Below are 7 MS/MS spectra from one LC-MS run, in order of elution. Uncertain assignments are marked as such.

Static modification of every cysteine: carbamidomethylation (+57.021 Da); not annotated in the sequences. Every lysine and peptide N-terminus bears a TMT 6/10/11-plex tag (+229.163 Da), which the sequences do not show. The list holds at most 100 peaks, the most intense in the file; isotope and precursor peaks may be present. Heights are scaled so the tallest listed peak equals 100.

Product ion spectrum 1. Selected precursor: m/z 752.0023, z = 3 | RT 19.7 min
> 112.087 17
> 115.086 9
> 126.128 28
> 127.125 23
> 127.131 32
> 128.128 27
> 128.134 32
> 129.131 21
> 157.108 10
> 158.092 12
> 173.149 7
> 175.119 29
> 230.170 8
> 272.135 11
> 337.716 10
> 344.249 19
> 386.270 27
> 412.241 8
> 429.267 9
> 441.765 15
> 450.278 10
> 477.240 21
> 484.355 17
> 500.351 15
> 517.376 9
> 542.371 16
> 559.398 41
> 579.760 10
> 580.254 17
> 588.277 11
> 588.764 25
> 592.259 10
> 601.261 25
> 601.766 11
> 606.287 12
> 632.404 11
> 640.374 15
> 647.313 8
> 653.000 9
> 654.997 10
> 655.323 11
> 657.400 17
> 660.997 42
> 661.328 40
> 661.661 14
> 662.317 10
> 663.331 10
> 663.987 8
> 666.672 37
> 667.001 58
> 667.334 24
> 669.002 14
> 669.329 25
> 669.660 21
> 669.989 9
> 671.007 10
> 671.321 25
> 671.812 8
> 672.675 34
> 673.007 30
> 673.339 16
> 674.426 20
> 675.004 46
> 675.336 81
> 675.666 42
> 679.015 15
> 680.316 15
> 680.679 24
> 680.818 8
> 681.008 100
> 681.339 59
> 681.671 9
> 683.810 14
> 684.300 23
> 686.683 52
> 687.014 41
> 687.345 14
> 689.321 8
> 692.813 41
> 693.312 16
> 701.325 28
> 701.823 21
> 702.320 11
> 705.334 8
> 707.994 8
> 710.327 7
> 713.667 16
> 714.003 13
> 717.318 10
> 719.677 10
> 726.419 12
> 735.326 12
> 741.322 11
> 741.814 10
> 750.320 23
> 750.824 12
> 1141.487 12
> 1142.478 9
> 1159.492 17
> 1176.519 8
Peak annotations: none
Best match: no confident match
Precursor neutral mass: 2252.985 Da

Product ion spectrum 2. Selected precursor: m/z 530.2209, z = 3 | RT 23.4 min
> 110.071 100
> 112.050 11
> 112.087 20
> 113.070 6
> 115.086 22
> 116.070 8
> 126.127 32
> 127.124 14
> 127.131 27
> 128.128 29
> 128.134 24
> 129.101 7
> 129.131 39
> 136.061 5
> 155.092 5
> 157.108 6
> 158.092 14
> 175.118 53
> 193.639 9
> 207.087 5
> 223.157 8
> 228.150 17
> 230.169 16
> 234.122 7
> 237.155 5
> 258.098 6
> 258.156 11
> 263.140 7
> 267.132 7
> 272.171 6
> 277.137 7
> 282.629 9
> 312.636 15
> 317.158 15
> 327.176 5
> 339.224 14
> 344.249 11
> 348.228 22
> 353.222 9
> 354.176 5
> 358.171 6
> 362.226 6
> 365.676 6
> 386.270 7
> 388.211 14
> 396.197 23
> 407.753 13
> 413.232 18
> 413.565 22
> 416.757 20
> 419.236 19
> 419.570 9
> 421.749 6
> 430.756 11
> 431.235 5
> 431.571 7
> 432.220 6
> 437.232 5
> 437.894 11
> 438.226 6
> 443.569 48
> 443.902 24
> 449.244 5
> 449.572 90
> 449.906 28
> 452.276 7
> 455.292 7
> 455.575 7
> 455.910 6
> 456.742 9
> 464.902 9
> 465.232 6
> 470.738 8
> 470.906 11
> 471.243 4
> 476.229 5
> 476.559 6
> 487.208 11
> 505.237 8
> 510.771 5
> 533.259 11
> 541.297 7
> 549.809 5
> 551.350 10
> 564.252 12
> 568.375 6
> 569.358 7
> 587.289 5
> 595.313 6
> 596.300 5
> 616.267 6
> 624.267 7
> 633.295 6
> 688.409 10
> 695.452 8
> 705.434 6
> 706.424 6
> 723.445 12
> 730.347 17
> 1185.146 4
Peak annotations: 110.071 (immonium H), 175.118 (y1+), 129.131 (tag reporter), 126.127 (tag reporter), 128.128 (tag reporter), 127.131 (tag reporter), 128.134 (tag reporter), 112.087 (immonium R-NH3), 228.150 (b2-H3PO4++), 230.169 (intact tag), 127.124 (tag reporter), 158.092 (y1-NH3+), 258.156 (y2-CH4SO+), 353.222 (b4-H3PO4++), 193.639 (b1++), 470.738 (b5++), 455.292 (b2-H3PO4+), 277.137 (b2++), 386.270 (b1+), 568.375 (b3-H3PO4+), 705.434 (b4-H3PO4+), 157.108 (y1-H2O+), 421.749 (b5-H3PO4++), 471.243 (b5++ 13C)
Best match: RS[Phospho]LHHCS[Phospho]M[Oxidation]R
Match probability: 75%
Precursor neutral mass: 1587.641 Da

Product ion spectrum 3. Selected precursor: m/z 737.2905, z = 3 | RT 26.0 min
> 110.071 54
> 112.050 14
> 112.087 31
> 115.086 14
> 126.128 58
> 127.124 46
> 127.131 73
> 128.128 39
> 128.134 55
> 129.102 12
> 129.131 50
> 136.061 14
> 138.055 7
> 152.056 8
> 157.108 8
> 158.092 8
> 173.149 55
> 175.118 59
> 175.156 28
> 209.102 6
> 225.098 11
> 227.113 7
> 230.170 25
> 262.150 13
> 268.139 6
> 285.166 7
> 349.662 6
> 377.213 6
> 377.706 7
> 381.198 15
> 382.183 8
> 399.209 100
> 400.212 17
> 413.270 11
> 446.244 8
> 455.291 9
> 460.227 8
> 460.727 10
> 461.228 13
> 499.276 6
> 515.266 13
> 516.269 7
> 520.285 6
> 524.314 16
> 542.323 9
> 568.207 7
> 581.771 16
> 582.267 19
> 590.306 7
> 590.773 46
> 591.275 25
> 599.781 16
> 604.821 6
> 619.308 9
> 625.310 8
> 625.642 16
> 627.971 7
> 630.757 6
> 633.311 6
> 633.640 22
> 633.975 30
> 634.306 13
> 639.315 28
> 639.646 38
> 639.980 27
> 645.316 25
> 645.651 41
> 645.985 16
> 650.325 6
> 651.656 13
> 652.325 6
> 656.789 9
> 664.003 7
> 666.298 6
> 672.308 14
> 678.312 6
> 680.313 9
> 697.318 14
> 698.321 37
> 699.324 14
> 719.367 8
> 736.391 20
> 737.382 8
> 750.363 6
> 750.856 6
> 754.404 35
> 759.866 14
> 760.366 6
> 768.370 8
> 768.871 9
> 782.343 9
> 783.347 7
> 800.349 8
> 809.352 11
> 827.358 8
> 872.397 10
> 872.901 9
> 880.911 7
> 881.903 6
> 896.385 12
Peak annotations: none
Best match: no peptide assigned
Precursor neutral mass: 2208.850 Da

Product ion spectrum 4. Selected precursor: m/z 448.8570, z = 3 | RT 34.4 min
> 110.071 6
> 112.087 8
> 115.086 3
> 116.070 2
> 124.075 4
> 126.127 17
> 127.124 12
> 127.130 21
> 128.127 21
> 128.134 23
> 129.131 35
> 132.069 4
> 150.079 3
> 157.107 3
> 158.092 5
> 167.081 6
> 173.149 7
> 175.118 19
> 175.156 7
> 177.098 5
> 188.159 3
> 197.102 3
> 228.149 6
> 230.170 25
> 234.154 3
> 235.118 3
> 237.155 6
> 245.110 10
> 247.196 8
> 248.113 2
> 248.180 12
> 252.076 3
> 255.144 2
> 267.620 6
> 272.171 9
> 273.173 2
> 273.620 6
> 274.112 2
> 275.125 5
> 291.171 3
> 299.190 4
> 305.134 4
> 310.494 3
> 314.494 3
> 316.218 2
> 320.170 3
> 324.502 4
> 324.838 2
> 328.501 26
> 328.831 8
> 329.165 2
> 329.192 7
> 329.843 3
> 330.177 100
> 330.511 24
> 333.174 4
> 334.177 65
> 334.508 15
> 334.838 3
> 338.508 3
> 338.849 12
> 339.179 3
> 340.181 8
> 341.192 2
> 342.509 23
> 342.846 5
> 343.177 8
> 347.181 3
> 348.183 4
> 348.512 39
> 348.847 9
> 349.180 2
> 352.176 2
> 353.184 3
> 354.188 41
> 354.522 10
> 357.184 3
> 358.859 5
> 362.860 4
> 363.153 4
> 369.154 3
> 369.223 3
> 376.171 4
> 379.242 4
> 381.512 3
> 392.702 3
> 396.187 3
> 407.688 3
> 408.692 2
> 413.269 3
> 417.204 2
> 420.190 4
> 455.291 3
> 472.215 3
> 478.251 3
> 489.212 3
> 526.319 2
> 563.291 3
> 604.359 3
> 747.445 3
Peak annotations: none
Best match: no reliable match
Precursor neutral mass: 1343.549 Da

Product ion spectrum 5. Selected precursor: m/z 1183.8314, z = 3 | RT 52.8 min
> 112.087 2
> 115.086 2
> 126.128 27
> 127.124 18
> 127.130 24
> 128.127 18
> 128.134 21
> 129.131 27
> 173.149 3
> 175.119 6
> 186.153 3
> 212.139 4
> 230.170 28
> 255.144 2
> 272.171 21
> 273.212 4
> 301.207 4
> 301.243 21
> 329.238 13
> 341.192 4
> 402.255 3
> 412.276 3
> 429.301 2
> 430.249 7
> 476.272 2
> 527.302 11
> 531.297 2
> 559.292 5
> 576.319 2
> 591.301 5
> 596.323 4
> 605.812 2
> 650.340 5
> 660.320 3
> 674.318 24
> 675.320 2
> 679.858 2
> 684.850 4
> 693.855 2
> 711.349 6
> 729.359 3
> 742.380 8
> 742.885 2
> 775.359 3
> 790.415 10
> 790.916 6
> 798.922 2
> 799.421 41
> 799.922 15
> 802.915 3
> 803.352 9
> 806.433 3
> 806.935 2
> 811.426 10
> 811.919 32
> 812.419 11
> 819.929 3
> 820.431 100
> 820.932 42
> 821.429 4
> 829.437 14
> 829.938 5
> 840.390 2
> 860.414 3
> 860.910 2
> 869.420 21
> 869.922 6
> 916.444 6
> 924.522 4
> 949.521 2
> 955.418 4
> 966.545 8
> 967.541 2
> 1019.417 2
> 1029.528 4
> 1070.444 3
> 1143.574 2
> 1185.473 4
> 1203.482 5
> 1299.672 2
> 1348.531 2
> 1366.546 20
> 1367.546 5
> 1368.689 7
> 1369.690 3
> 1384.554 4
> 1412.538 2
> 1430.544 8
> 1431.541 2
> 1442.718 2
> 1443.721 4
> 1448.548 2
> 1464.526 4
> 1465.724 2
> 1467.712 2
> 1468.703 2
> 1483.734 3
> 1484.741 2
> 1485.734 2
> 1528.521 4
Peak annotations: none
Best match: unassigned
Precursor neutral mass: 3548.472 Da

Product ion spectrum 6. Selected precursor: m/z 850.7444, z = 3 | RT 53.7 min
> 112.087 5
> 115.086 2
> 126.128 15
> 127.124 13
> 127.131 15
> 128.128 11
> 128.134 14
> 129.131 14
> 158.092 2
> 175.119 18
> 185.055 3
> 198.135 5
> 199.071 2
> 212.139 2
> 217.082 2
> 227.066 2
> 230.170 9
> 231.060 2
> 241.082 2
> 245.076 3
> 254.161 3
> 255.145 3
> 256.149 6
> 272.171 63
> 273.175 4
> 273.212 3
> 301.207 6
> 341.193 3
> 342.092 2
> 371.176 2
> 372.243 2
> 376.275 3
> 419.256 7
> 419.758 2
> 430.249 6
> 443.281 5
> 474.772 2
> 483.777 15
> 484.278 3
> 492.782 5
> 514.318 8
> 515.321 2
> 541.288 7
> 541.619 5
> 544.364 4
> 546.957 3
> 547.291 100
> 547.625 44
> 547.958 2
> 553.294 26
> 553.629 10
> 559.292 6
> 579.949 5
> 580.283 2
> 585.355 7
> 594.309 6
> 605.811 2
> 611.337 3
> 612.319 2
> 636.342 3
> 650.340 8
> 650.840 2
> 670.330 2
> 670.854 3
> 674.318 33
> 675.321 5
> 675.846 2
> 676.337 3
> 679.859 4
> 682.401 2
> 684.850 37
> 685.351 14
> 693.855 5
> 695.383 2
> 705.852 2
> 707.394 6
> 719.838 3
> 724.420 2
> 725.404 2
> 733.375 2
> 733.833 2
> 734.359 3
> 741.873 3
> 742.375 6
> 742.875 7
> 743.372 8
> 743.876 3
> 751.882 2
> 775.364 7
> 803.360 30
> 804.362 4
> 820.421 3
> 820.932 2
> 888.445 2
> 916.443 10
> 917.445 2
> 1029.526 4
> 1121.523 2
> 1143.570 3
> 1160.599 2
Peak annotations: none
Best match: unassigned
Precursor neutral mass: 2549.211 Da

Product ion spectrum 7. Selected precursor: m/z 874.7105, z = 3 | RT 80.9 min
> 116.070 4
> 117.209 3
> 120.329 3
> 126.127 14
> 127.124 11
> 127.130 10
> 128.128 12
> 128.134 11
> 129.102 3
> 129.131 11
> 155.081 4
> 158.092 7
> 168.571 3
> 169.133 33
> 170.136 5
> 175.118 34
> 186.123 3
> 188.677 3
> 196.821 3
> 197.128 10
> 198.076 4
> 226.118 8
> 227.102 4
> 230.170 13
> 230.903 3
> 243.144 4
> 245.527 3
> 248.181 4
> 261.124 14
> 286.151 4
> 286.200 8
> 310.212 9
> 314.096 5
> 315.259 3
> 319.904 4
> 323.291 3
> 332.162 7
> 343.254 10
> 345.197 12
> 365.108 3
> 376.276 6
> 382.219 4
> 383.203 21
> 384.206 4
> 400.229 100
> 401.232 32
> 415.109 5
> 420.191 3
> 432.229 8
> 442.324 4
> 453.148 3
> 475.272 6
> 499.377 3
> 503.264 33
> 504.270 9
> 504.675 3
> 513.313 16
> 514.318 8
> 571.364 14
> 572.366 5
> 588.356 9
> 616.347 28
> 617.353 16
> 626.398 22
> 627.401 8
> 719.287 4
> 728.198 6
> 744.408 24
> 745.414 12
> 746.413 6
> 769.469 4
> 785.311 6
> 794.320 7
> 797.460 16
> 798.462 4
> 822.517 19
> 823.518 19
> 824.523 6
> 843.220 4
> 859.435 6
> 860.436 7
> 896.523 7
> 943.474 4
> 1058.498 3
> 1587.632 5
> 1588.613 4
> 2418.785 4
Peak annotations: none
Best match: unidentified
Precursor neutral mass: 2621.110 Da

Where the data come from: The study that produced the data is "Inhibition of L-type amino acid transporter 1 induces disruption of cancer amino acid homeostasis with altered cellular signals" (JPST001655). Sample origin: Homo sapiens. Experimental condition: material: biliary tract cancer cells; strain: KKU-100; time: 15 min; extract: Fe(III)-IMAC phosphopeptide enrichment. Enzyme: trypsin. Source instrument: Q Exactive.